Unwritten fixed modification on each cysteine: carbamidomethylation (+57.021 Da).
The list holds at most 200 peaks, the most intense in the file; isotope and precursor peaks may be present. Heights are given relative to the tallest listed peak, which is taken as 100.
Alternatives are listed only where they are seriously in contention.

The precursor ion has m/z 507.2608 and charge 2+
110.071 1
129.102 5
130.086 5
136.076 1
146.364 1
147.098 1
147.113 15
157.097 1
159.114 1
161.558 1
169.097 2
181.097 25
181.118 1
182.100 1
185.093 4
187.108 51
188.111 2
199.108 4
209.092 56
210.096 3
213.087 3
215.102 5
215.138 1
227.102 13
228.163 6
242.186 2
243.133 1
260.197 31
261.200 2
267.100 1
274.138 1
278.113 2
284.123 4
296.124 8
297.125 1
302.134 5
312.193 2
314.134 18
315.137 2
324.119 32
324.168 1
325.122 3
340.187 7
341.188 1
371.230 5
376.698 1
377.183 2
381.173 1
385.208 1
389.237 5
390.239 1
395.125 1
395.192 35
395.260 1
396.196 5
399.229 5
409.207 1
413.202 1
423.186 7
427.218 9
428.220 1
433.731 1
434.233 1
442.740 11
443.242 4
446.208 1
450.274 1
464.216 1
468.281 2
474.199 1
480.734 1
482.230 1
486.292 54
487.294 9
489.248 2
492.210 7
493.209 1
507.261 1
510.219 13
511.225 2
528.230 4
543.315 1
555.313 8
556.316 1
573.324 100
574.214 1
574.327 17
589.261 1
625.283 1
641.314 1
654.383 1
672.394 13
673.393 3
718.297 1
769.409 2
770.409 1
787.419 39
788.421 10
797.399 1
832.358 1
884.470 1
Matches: {"EPDVSPEIK": "moderate", "EPDVSPELK": "very low"}
The sequence fits with Ile and with Leu.
Precursor neutral mass: 1012.507 Da
Marked peaks (first sequence):
| m/z | ion |
|---|---|
| 129.10 | y1-H2O |
| 130.09 | y1-NH3 |
| 147.11 | y1 |
| 157.10 | internal-SP-CO |
| 159.11 | internal-VS-CO |
| 169.10 | internal-VS-H2O |
| 185.09 | internal-SP |
| 187.11 | internal-VS |
| 188.11 | internal-VS M+1 |
| 199.11 | a2 |
| 209.09 | b2-H2O |
| 210.10 | b2-H2O M+1 |
| 213.09 | internal-PD |
| 215.10 | internal-DV |
| 215.14 | internal-EI-CO |
| 227.10 | b2 |
| 242.19 | y2-H2O |
| 243.13 | internal-EI |
| 260.20 | y2 |
| 261.20 | y2 M+1 |
| 284.12 | internal-DVS-H2O |
| 302.13 | internal-DVS |
| 314.13 | a3 |
| 315.14 | a3 M+1 |
| 324.12 | b3-H2O |
| 325.12 | b3-H2O M+1 |
| 340.19 | internal-PEI |
| 341.19 | internal-PEI M+1 |
| 371.23 | y3-H2O |
| 385.21 | y7-H2O++ |
| 389.24 | y3 |
| 390.24 | y3 M+1 |
| 413.20 | internal-VSPE |
| 423.19 | b4-H2O |
| 427.22 | internal-SPEI |
| 428.22 | internal-SPEI M+1 |
| 433.73 | y8-H2O++ |
| 434.23 | y8-H2O++ M+1 |
| 442.74 | y8++ |
| 443.24 | y8++ M+1 |
| 468.28 | y4-H2O |
| 486.29 | y4 |
| 487.29 | y4 M+1 |
| 507.26 | precursor++ |
| 510.22 | b5-H2O |
| 511.23 | b5-H2O M+1 |
| 528.23 | b5 |
| 555.31 | y5-H2O |
| 556.32 | y5-H2O M+1 |
| 573.32 | y5 |
| 574.33 | y5 M+1 |
| 625.28 | b6 |
| 654.38 | y6-H2O |
| 672.39 | y6 |
| 673.39 | y6 M+1 |
| 769.41 | y7-H2O |
| 770.41 | y7-H2O M+1 |
| 787.42 | y7 |
| 788.42 | y7 M+1 |
| 884.47 | y8 |

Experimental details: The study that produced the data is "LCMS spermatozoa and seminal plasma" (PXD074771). The sample comes from Equus caballus. The sample: material: seminal plasma. The protease here was trypsin. Spectra were acquired by HCD fragmentation; the instrument was Q Exactive HF.